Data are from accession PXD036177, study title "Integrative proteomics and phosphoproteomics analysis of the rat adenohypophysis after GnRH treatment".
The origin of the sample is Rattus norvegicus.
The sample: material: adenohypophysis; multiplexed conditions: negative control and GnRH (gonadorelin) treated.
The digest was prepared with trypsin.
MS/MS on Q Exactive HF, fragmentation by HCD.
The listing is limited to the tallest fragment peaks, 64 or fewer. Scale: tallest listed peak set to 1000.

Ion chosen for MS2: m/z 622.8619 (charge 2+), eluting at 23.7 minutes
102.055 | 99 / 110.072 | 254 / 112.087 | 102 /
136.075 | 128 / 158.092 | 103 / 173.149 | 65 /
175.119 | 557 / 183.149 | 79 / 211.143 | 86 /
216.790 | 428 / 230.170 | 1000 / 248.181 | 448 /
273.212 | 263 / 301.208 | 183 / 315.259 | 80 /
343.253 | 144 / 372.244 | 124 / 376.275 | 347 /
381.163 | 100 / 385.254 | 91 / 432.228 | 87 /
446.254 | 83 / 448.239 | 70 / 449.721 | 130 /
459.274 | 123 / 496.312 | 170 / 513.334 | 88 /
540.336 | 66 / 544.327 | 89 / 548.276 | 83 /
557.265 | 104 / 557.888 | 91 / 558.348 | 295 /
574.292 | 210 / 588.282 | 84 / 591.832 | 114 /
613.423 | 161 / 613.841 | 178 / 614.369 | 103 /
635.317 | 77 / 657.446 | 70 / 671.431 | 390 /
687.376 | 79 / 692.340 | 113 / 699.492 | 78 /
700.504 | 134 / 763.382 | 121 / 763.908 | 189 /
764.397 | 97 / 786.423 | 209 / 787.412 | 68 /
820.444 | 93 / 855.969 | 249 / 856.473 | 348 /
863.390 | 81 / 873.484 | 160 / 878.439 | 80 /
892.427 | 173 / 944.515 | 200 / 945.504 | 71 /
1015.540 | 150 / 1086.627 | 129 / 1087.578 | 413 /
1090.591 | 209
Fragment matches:
y1	175.119
y6	574.292
y7	687.376
y9	873.484
y10	944.515
b1	301.208
b2	372.244
b3	459.274
b4	558.348
b5	671.431
y1-NH3	158.092
y6-NH3	557.265
b4-H2O	540.336
a1	273.212
immonium R-NH3	112.087
intact tag	230.170
Assignment: (+229.16)-AASVIPGSASR, probability 99%
Mods: a TMT 6/10/11-plex tag on the N-terminus
Elemental formula: C50[13C]4H94N15[15N]O17
Calculated mass: 1243.7087 Da
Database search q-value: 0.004
Species: Rattus norvegicus
Precursor neutral mass: 1243.709 Da
Stretches of unproven order: P6-S10